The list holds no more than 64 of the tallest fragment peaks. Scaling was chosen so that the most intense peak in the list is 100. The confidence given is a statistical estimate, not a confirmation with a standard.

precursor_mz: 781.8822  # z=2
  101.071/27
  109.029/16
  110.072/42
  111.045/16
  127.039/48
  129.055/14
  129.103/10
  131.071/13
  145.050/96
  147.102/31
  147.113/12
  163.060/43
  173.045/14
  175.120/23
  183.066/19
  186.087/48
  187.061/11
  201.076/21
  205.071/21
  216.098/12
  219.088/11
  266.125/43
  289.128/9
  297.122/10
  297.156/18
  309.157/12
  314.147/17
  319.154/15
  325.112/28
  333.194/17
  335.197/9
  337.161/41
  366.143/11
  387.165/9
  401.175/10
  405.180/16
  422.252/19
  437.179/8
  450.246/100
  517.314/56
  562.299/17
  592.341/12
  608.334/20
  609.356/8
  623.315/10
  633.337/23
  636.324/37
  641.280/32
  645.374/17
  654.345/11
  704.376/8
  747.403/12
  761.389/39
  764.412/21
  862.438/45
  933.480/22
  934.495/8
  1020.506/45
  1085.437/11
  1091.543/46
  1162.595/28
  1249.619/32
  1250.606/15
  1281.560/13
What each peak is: y1 +R (175.12) | y6 (562.30) | y7 +A (633.34) | y8 +A (704.38) | y9 +G (761.39) | y10 +T (862.44) | y11 +A (933.48) | y12 +S (1020.51) | y13 +A (1091.54) | y14 +A (1162.60) | y15 +S (1249.62) | b2 +AN (186.09) | b3 +Q (314.15) | b4 +S (401.18) | b3-NH3 (297.12) | ASG internal (216.10) | Q immonium (101.07)
Putative peptide: ANQSAASATGAASGATAR - 0.99
Modified residues: none
Elemental formula: C60H103N23O26
Calculated monoisotopic mass: 1561.7445 Da
Precursor error: +3.4 ppm
Explained intensity: 29%
Backbone bonds with an ion: 12 of 17
Source protein: EF-hand domain-containing protein (CHLRE_09g413950v5, A0A2K3DFU4)
Taxon: Chlamydomonas reinhardtii
Neutral mass: 1561.750 Da

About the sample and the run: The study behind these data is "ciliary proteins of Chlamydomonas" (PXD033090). In terms of species, the sample is from Chlamydomonas reinhardtii. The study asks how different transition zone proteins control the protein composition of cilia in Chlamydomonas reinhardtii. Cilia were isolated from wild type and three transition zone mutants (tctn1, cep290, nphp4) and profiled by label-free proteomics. Sample details: strain: 21gr (CC-1690, mt+); genotype: wild type; material: cilia. The digestion used trypsin. Instrument: Q Exactive HF (fragmentation by HCD).